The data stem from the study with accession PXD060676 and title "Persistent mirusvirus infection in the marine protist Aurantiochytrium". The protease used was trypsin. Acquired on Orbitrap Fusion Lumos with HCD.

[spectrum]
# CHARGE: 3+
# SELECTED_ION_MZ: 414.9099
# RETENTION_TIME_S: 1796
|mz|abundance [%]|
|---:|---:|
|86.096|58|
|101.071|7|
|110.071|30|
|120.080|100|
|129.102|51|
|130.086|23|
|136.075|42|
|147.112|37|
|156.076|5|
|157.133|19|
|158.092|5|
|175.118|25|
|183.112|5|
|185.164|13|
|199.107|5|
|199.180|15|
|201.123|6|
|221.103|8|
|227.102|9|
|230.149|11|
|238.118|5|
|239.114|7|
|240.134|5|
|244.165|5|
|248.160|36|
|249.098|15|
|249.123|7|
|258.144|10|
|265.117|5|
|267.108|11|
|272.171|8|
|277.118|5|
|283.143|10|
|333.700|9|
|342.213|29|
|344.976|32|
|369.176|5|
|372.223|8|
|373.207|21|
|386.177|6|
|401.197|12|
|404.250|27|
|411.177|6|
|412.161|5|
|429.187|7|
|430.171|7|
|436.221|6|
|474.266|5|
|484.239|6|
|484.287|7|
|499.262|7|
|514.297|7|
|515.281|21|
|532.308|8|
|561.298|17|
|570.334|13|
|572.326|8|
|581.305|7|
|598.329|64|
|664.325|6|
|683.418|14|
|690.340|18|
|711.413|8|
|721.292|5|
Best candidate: VLRDNIQGVTK
Probability: 99%
Modified residues: none; Calculated mass: 1241.7092 Da; Mass error: -1.1 ppm; Matched intensity: 44%; Cleavages seen: 7 of 10; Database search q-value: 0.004; Measured neutral mass: 1241.708 Da; Order taken from the database: L2-D4, G8-V9
Annotated peaks:
mz,ion
598.33,b_5+
86.10,imm(L/I)
129.10,y_1-H2O+
147.11,y_1+
248.16,y_2+
404.25,y_4+
130.09,y_1-NH3+
515.28,y_5-NH3+
683.42,a_6+
185.16,a_2+
570.33,a_5+
230.15,y_2-H2O+
258.14,y_5-NH3++
711.41,b_6+
532.31,y_5+
572.33,y_10++
101.07,imm(Q)
581.31,b_5-NH3+
499.26,internal LRDN
484.29,b_4+
514.30,y_5-H2O+
386.18,internal RDN